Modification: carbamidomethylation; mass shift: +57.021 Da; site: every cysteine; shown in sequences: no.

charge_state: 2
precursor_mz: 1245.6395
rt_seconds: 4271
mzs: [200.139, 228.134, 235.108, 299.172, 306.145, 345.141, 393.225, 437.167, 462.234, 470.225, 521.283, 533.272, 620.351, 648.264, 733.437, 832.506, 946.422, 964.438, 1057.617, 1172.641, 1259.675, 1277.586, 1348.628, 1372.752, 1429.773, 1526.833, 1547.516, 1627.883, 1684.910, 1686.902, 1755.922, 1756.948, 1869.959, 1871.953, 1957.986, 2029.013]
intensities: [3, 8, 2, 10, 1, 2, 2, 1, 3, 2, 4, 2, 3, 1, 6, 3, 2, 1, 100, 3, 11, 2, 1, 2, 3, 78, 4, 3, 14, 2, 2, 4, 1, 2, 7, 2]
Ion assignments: 1057.617 y10; 1526.833 y15; 1684.910 y17; 1259.675 y12; 299.172 b3; 228.134 b2; 1957.986 y20; 733.437 y6; 521.283 y4; 200.139 a2; 462.234 b4; 1172.641 y11; 620.351 y5; 832.506 y7; 1627.883 y16; 1429.773 y14; 533.272 b5; 1372.752 y13; 470.225 int(PGISD); 946.422 b10-H2O; 393.225 y3; 345.141 int(ASDA); 235.108 int(AY); 964.438 b10; 437.167 int(YASD); 306.145 int(AYA)
Putative peptide: NIAYASDAGTPGISDPGAVLVQFAR 99%
Modified residues: none
Molecular formula: C110H172N30O36
Matched intensity: 92%
Bond coverage: 17 of 24
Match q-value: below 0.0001
Neutral mass: 2489.264 Da
Residues the ladder does not order: N1-I2, S6-A8, P16-A18, F23-R25

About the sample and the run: Conditions of this sample: organism: Treponema phagedenis; material: cell pellet. The protein sample was treated with trypsin for digestion. MS/MS acquired on Q Exactive.